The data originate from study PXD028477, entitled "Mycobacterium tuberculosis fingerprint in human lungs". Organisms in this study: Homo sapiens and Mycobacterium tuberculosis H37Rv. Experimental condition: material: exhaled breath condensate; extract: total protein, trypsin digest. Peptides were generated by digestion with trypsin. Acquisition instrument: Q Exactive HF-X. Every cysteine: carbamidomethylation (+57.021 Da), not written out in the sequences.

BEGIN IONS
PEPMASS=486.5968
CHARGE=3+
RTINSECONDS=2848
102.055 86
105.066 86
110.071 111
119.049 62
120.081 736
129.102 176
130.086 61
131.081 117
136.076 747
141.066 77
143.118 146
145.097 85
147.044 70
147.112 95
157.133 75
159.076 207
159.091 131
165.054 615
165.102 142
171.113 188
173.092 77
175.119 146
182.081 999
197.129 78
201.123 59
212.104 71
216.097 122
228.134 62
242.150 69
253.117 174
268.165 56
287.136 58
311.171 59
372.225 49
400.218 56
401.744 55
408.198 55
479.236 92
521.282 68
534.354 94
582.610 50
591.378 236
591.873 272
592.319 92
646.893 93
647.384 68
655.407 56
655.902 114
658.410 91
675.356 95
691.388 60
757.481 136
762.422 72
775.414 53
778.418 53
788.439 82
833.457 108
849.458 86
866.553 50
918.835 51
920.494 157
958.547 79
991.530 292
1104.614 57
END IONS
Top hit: ASAGLLGAHAAAITAY
Confidence: very high, 99%
Molecular formula: C65H104N18O20
Precursor mass error: +0.8 ppm
Matched intensity: 39%
Bond coverage: 10 of 15
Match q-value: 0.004
Peptide ends: one end was not made by the enzyme
Explained peaks: 110.071: H immonium, 131.081: a2, 136.076: Y immonium, 141.066: b2-H2O, 159.076: b2, 182.081: y1, 212.104: b3-H2O, 216.097: SAG internal, 242.150: AGL internal, 253.117: y2, 287.136: b4, 372.225: a5, 400.218: b5, 778.418: b9, 849.458: b10, 920.494: b11, 991.530: b12, 1104.614: b13